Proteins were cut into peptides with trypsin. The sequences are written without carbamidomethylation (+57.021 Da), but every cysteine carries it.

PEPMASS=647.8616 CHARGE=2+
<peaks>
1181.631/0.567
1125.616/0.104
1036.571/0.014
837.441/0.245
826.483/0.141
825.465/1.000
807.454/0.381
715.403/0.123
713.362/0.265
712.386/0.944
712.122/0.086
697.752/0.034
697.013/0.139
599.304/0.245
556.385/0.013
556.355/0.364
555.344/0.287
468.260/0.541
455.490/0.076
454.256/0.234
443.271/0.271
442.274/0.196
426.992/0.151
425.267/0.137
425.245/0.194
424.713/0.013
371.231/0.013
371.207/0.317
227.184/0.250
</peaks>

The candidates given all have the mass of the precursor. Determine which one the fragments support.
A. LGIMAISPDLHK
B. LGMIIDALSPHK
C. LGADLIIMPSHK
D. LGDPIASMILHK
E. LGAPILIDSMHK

Choose C, LGADLIIMPSHK.

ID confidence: 0.99
Peak labels: 371.207 y3, 468.260 y4, 599.304 y5, 712.386 y6, 807.454 y7-H2O, 825.465 y7, 1036.571 y9-NH3, 1181.631 y11